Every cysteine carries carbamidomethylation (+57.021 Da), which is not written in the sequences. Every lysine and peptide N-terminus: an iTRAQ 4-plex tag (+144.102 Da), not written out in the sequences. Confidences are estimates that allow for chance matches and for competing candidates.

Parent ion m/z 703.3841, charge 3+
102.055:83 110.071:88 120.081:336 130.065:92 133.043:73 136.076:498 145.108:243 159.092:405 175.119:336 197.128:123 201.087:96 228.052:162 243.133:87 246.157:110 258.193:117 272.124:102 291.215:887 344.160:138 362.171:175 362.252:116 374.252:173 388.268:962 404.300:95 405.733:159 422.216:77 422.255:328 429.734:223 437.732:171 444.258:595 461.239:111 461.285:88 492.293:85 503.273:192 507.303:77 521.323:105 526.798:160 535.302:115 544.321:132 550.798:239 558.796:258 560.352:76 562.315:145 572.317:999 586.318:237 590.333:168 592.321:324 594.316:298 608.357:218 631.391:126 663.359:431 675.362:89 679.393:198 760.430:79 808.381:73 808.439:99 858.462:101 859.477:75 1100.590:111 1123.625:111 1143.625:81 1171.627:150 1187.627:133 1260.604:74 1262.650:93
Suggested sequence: TIRPM[+15.9949]DIEAIEASVMK
Confidence: 99%
Alternative assignments: n/a
Modifications: oxidation on M5
Molecular formula: C85[13C]6H158N22[15N]2O28S2
Error: +2.1 ppm
Share of listed intensity explained: 25%
Backbone bonds with an ion: 11 of 15
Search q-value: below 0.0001
Source protein: Pyruvate dehydrogenase E1 component subunit beta, mitochondrial (Pdhb, Q9D051)
Species: Mus musculus
Residues whose order the peaks leave open: I2-M5, I7-E8
Fragment ions:
102.055 83 imm E
110.071 88 ?
120.081 336 ?
130.065 92 ?
133.043 73 ?
136.076 498 ?
145.108 243 tag ion
159.092 405 ?
175.119 336 ?
197.128 123 ?
201.087 96 ?
228.052 162 ?
243.133 87 ?
246.157 110 b_1
258.193 117 ?
272.124 102 ?
291.215 887 y_1
344.160 138 ?
362.171 175 ?
362.252 116 ?
374.252 173 ?
388.268 962 ?
404.300 95 ?
405.733 159 ?
422.216 77 ?
422.255 328 y_2
429.734 223 ?
437.732 171 b_6^2
444.258 595 ?
461.239 111 ?
461.285 88 ?
492.293 85 ?
503.273 192 ?
507.303 77 ?
521.323 105 y_3
526.798 160 ?
535.302 115 ?
544.321 132 ?
550.798 239 ?
558.796 258 b_8^2
560.352 76 ?
562.315 145 ?
572.317 999 ?
586.318 237 ?
590.333 168 ?
592.321 324 ?
594.316 298 b_9^2
608.357 218 y_4
631.391 126 ?
663.359 431 ?
675.362 89 y_11^2
679.393 198 y_5
760.430 79 ?
808.381 73 ?
808.439 99 y_6
858.462 101 ?
859.477 75 ?
1100.590 111 ?
1123.625 111 b_9-CH4SO
1143.625 81 ?
1171.627 150 ?
1187.627 133 b_9
1260.604 74 ?
1262.650 93 ?

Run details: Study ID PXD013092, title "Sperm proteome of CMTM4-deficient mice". The material is from Mus musculus. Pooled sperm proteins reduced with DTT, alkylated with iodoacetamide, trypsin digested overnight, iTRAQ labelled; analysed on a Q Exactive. Conditions of this sample: material: sperm; itraq mix: Cmtm4 knockout and wild type. Peptides were generated by digestion with trypsin. MS/MS acquired on Q Exactive.